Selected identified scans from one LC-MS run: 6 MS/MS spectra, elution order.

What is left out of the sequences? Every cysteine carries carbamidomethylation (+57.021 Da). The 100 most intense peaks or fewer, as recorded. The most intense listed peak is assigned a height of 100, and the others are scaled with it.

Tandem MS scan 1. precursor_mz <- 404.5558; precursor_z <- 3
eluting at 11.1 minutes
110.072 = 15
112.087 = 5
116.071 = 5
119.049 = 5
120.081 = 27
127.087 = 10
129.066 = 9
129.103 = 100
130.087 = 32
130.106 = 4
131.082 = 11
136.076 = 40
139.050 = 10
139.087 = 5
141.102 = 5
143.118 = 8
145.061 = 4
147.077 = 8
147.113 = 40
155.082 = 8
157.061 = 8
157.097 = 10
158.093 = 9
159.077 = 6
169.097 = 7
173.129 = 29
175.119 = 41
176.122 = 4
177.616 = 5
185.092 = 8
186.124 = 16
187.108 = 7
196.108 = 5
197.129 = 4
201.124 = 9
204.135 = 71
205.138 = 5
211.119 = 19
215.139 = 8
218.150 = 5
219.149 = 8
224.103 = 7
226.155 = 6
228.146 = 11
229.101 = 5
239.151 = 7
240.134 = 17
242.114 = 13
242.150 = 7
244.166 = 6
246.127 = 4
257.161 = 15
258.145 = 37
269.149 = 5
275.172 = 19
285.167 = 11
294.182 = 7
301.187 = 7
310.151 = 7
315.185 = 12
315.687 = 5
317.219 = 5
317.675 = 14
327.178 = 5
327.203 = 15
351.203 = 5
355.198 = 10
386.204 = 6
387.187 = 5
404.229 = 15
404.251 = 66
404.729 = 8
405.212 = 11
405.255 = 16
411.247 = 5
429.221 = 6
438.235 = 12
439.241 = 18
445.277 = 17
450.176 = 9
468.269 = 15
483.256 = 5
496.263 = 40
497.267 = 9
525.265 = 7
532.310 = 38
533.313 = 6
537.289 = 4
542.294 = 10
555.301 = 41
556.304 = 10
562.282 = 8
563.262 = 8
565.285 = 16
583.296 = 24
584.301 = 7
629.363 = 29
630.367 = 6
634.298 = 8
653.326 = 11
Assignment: ARGPGGSPSGLQK (very strong, 99%)
Interpreted peaks:
112.087: Imm-R-NH3
129.103: y1-H2O
130.087: y1-NH3
130.106: y1-H2O 13C
147.113: y1
211.119: b2-NH3
224.103: int(GSP-H2O)
228.146: b2
242.114: int(GSP)
257.161: y2-H2O
258.145: y2-NH3
275.172: y2
285.167: b3
315.185: y6++
315.687: y6++ 13C
355.198: int(PSGL)
386.204: int(SGLQ)
411.247: a5
439.241: b5
445.277: y4
468.269: a6
483.256: int(PSGLQ)
496.263: b6
497.267: b6 13C
532.310: y5
533.313: y5 13C
555.301: a7
556.304: a7 13C
565.285: b7-H2O
583.296: b7
584.301: b7 13C
629.363: y6
630.367: y6 13C

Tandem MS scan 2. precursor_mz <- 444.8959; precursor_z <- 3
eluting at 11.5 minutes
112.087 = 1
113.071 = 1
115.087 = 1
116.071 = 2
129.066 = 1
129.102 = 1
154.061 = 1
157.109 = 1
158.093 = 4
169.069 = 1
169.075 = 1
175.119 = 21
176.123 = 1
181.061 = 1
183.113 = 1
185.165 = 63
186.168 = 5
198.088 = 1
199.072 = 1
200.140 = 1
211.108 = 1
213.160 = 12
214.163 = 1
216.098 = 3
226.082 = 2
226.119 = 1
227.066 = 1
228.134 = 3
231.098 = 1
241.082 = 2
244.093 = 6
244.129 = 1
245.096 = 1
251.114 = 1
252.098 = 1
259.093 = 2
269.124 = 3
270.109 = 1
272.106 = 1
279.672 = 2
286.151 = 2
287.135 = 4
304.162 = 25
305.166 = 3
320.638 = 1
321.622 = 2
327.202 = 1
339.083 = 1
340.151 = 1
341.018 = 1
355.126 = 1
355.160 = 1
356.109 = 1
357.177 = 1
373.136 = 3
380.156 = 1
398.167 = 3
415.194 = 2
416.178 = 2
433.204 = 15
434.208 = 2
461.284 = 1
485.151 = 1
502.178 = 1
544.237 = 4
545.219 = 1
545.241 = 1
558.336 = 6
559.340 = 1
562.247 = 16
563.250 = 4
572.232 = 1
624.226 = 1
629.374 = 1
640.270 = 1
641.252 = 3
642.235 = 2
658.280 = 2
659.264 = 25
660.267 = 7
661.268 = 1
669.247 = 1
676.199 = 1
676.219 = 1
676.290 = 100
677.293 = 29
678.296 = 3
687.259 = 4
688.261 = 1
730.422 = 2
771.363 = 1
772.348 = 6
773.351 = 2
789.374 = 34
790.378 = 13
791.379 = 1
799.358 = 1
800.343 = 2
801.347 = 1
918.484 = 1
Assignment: GASQAGMTAPGTKR (strong, 90%)
Interpreted peaks:
112.087: Imm-R-NH3
129.066: b2
157.109: y1-H2O
158.093: y1-NH3
175.119: y1
176.123: y1 13C
198.088: b3-H2O
216.098: b3
279.672: y5++
398.167: b5-NH3
415.194: b5
461.284: y4
558.336: y5
559.340: y5 13C
629.374: y6
730.422: y7
918.484: y9
Probably mixed in: VLNEEER [z=2] - b2 213.160, y2 304.162, b3 327.202, y3 433.204, y4 562.247, y5 676.290, y6 789.374

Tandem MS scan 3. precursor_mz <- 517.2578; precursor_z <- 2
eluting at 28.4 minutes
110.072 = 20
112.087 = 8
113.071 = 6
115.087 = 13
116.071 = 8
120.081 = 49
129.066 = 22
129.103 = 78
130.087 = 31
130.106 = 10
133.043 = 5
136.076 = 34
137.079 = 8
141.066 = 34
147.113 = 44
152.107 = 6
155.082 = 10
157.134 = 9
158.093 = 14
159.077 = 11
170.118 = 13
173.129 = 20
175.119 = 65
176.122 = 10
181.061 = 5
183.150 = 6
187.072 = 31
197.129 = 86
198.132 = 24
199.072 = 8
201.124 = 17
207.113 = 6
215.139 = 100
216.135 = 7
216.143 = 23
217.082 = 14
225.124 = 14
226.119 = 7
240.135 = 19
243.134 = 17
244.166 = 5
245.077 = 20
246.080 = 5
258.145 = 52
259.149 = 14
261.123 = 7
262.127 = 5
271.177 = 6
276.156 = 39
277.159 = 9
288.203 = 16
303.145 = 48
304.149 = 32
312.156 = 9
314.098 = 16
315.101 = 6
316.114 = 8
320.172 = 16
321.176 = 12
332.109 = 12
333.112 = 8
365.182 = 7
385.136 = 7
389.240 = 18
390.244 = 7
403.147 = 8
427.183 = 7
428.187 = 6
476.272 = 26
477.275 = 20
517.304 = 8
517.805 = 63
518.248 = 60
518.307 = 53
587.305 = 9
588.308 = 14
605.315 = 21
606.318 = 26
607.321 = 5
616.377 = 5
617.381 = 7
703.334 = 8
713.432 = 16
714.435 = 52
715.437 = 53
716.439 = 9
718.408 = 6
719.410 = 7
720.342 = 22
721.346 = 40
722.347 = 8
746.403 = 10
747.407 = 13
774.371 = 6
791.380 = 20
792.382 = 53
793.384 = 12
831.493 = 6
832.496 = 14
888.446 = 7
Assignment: ELADESLEK (very strong, 99%)
Interpreted peaks:
129.103: y1-H2O
130.087: y1-NH3
130.106: y1-H2O 13C
147.113: y1
215.139: a2
216.143: a2 13C
225.124: b2-H2O
243.134: b2
258.145: y2-H2O
259.149: y2-H2O 13C
276.156: y2
277.159: y2 13C
314.098: int(DES-H2O)
315.101: int(DES-H2O) 13C
316.114: int(ADE)
332.109: int(DES)
389.240: y3
390.244: y3 13C
403.147: int(ADES)
476.272: y4
587.305: y5-H2O
605.315: y5
720.342: y6
791.380: y7

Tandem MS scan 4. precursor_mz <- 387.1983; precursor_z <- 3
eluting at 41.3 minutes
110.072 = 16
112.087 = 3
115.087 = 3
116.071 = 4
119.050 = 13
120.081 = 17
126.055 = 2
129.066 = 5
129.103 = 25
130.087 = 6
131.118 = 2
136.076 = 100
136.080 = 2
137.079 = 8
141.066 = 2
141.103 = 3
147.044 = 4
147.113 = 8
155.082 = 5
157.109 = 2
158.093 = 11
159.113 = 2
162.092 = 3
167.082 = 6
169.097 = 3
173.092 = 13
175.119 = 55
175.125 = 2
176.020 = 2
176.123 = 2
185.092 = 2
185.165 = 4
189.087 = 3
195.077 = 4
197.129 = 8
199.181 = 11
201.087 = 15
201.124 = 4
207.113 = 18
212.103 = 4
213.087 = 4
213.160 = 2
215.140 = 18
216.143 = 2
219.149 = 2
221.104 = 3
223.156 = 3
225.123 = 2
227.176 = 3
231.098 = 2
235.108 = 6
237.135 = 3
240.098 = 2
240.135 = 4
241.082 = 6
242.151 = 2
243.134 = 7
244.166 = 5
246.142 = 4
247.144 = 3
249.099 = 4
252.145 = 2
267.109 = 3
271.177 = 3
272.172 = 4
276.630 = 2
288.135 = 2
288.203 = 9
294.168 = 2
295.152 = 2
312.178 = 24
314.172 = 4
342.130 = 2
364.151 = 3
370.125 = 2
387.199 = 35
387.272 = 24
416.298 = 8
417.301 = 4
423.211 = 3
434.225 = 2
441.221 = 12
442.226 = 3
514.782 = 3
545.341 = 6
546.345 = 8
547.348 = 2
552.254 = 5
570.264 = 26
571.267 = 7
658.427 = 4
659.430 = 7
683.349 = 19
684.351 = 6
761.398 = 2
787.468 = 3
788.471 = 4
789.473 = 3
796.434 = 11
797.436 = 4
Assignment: YAELLEEHR (very strong, 99%)
Interpreted peaks:
110.072: Imm-H
112.087: Imm-R-NH3
136.076: Imm-Y
137.079: Imm-Y 13C
157.109: y1-H2O
158.093: y1-NH3
173.092: int(AE-CO)
175.119: y1
176.123: y1 13C
199.181: int(LL-CO)
201.087: int(AE)
207.113: a2
215.140: int(EL-CO)
216.143: int(EL-CO) 13C
225.123: int(EL-H2O)
227.176: int(LL)
235.108: b2
243.134: int(EL)
249.099: int(EH-H2O)
267.109: int(EH)
276.630: y4-H2O++
294.168: y2-H2O
295.152: y2-NH3
312.178: y2
314.172: int(AEL)
364.151: b3
387.199: p+++
423.211: y3-H2O
441.221: y3
442.226: y3 13C
552.254: y4-H2O
570.264: y4
571.267: y4 13C
683.349: y5
684.351: y5 13C
796.434: y6
797.436: y6 13C

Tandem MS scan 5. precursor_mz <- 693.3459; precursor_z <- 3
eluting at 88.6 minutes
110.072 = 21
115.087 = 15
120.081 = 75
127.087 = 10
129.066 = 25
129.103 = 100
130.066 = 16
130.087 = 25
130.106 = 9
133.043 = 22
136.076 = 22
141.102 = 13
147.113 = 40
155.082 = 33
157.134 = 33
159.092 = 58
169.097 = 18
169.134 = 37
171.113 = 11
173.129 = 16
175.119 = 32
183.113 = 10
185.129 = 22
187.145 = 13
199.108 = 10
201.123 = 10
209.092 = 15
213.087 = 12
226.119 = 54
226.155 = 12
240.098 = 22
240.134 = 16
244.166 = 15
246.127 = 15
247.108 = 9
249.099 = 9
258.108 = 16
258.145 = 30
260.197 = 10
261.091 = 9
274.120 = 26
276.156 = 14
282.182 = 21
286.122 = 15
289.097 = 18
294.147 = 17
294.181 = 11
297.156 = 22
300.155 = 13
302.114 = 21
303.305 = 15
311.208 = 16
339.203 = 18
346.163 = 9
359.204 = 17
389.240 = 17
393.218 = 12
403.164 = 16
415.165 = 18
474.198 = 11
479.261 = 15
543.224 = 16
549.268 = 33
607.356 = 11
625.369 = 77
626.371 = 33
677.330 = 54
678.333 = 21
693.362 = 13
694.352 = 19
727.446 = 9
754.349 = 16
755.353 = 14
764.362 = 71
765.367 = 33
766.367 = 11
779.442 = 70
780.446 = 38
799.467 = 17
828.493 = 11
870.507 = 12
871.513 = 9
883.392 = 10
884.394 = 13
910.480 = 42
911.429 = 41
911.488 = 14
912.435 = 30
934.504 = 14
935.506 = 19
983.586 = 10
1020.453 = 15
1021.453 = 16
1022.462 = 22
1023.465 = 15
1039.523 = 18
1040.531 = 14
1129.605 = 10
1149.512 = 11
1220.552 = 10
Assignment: KPQASLPGMEQFSGACLEK (strong, 90%)
Interpreted peaks:
120.081: Imm-F
129.103: y1-H2O
130.087: y1-NH3
130.106: y1-H2O 13C
133.043: Imm-C(cam)
147.113: y1
169.097: b3-NH3++
226.155: b2
258.145: y2-H2O
276.156: y2
286.122: int(PGM)
289.097: int(GAC)
297.156: int(PQA)
389.240: y3
403.164: int(CLE)
415.165: int(PGME)
543.224: int(PGMEQ)
549.268: y4
607.356: b6-H2O
625.369: b6
626.371: b6 13C
677.330: y6
678.333: y6 13C
764.362: y7
765.367: y7 13C
766.367: y7 13C2
779.442: b8
780.446: b8 13C
910.480: b9
911.429: y8
911.488: b9 13C
912.435: y8 13C
1022.462: y9-NH3
1023.465: y9-NH3 13C
1039.523: b10
1040.531: b10 13C
Probably mixed in: LADWVCLAQHESNYNTR [z=3] - y1 175.119, b2 185.129, b3 300.155, y6 754.349, y7 883.392, y8 1020.453

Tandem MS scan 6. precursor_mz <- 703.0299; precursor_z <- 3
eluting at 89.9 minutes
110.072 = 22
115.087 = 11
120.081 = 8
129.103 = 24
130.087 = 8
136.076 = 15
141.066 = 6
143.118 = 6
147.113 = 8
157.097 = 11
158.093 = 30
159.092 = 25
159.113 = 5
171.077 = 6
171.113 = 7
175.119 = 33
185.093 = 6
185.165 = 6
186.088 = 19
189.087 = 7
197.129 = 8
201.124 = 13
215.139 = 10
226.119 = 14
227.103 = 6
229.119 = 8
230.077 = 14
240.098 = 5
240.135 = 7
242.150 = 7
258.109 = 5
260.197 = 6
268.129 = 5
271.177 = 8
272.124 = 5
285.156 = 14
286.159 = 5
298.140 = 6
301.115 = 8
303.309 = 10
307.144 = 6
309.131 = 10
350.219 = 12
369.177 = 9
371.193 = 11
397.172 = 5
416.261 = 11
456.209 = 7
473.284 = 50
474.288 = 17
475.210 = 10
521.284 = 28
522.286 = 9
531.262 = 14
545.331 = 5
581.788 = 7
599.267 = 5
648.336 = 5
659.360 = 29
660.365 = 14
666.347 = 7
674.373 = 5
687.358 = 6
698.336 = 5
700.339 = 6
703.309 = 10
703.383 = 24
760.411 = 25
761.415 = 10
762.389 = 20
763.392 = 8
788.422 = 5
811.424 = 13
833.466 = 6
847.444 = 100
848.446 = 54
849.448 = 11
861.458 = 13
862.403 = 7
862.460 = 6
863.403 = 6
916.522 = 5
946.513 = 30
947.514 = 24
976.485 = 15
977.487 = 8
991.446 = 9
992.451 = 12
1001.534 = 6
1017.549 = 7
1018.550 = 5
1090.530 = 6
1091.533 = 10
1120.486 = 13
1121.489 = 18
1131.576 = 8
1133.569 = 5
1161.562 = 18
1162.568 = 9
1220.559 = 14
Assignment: VIHGNPSGVDNAVSTWGGALR (very strong, 99%)
Interpreted peaks:
110.072: Imm-H
129.103: int(GV-CO)
143.118: int(AV-CO)
157.097: int(GV)
158.093: y1-NH3
159.092: Imm-W
171.077: int(ST-H2O)
171.113: int(AV)
175.119: y1
185.093: int(PS)
185.165: a2
186.088: int(NA)
189.087: int(ST)
230.077: int(DN)
242.150: int(GAL)
271.177: y2-NH3
272.124: int(GVD)
285.156: int(NAV)
286.159: int(NAV) 13C
301.115: int(DNA)
309.131: int(HGN)
350.219: b3
416.261: y4
456.209: int(PSGVD)
473.284: y5
474.288: y5 13C
521.284: b5
522.286: b5 13C
659.360: y6
660.365: y6 13C
687.358: b7-H2O
760.411: y7
761.415: y7 13C
762.389: b8
763.392: b8 13C
833.466: a9
847.444: y8
848.446: y8 13C
849.448: y8 13C2
861.458: b9
862.460: b9 13C
946.513: y9
947.514: y9 13C
976.485: b10
977.487: b10 13C
1017.549: y10
1018.550: y10 13C
1090.530: b11
1133.569: a12
1161.562: b12
1162.568: b12 13C

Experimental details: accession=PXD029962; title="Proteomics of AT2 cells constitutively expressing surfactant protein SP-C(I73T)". Source organism: Mus musculus. Experimental condition: strain: C57BL/6J; material: isolated lung alveolar type 2 cells; genotype: wild type (WT/CreERT). The sample was digested using trypsin. The mass spectrometer used was Q Exactive HF, with HCD as the fragmentation method.